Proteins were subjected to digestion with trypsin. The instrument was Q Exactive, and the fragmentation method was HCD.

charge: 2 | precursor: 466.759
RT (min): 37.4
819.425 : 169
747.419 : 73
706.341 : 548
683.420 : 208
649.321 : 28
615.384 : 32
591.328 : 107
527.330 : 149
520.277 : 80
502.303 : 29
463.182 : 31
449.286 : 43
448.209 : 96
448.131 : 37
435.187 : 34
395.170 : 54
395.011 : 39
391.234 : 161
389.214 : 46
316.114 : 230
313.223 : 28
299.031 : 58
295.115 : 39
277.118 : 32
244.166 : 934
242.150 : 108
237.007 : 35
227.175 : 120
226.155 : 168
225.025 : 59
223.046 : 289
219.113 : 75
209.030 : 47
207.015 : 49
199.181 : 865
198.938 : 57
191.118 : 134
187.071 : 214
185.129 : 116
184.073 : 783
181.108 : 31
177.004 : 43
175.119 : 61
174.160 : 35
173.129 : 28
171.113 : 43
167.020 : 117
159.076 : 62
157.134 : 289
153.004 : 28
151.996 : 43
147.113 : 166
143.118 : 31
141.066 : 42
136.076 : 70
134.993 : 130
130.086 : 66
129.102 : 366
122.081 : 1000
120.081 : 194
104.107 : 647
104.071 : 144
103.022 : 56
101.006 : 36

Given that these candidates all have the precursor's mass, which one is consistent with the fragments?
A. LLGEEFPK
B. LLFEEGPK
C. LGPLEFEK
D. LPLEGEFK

Option A.

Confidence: very high
Ions assigned:
immonium F	120.081
y1-H2O	129.102
y1-NH3	130.086
y1	147.113
a2	199.181
y2-H2O	226.155
b2	227.175
y2	244.166
internal-GEE	316.114
y3	391.234
internal-GEEF	463.182
y4	520.277
y5	649.321
y6	706.341
y7	819.425